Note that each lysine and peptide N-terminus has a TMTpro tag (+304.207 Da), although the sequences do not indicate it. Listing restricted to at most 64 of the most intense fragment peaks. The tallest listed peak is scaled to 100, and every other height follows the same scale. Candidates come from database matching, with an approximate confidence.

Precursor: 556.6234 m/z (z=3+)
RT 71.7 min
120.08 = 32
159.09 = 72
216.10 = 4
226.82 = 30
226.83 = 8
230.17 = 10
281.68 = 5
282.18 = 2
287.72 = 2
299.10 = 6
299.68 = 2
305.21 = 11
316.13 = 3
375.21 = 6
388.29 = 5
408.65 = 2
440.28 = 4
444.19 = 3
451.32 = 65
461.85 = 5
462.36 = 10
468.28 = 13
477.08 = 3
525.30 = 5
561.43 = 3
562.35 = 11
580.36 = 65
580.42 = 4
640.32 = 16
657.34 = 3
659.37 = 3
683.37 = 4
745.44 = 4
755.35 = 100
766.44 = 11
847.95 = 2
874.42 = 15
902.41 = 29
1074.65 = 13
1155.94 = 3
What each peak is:
y1 +K: 451.32
y2 +E: 580.36
y3 +W: 766.44
b1 +Y: 468.28
b2 +G: 525.30
b3 +D: 640.32
b4 +D: 755.35
b5 +F: 902.41
y2-H2O: 562.35
y2-H2O^2+: 281.68
y3-NH3^2+: 375.21
a1: 440.28
a5: 874.42
internal-WE: 316.13
imm. F: 120.08
imm. W: 159.09
intact tag: 305.21
Assignment: YGDDFWEK - 99%
Modifications: only the fixed ones
Precursor error: -0.3 ppm
Matched intensity: 78%
Backbone bonds with an ion: 7 of 7
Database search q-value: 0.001
Source protein: Uncharacterized protein (Bd1448, Q6MN17)
Organism: Bdellovibrio bacteriovorus
Residues the ladder does not order: none

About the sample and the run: Taxonomy: Bdellovibrio bacteriovorus HD100. Sample details: strain: HD100 and K-12 MG1655; material: cell pellet; genotype: wild type; medium: Ca/HEPES buffer. Peptides were generated by digestion with trypsin. The instrument used was Orbitrap Fusion Lumos.